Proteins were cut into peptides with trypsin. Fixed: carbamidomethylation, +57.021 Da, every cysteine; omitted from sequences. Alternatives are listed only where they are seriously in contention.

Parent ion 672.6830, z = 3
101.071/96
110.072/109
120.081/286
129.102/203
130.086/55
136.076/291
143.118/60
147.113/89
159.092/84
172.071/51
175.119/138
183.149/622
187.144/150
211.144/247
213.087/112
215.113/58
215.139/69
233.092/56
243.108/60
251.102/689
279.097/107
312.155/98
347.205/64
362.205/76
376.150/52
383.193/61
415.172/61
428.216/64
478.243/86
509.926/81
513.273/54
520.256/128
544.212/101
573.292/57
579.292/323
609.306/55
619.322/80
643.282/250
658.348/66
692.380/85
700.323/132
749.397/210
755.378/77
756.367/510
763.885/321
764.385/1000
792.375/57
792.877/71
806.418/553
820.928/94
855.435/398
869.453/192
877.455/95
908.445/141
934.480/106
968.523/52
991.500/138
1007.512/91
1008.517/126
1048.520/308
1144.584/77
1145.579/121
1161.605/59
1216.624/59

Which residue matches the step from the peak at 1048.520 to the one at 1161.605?
A gap of 113.085 fits leucine or isoleucine (L/I), residue mass 113.084.

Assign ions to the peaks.
175.119 (y1); 347.205 (y3); 478.243 (y4); 579.292 (y5); 692.380 (y6); 749.397 (y7); 806.418 (y8); 877.455 (y9); 934.480 (y10); 991.500 (y11); 1048.520 (y12); 1161.605 (y13); 415.172 (b3); 544.212 (b4); 643.282 (b5); 756.367 (b6); 855.435 (b7); 428.216 (b7 2+); 968.523 (b8); 513.273 (b9 2+); 1144.584 (y13-NH3); 1008.517 (b9-NH3); 172.071 (GGG internal); 187.144 (IT-CO internal); 215.139 (IT internal); 243.108 (GGGA internal); 110.072 (H immonium); 136.076 (Y immonium)

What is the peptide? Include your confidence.
NHYEVLVLGGGAGGITMATR, confident